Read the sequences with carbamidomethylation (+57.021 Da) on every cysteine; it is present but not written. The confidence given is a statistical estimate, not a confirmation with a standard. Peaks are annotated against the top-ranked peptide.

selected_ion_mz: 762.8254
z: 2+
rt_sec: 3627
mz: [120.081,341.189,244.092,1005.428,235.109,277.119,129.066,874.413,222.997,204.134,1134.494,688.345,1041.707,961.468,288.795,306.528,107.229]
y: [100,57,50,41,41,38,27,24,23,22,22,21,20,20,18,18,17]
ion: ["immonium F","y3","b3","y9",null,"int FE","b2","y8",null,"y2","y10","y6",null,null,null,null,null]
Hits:
* AGDFEMADFEAHGK (prob. 99%)
Molecular formula: C66H93N17O23S
Theoretical neutral mass: 1523.6351 Da
Precursor mass error: +0.8 ppm
Cleavages seen: 8 of 13
Source protein: Oligoendopeptidase F, putative (SPD_1571, A0A0H2ZPT7)
Position in protein: 173-186
Organism: Streptococcus pneumoniae
Measured neutral mass: 1523.636 Da

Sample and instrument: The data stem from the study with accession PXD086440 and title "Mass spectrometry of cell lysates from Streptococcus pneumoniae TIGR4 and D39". The study's record names Streptococcus pneumoniae TIGR4 and Streptococcus pneumoniae D39. Conditions of this sample: strain: D39; genotype: wild type; material: cell lysate; extract: size-exclusion fractions 4-5, >10 kDa, SDS-PAGE band. Protease: trypsin. The peptides were measured on Q Exactive HF.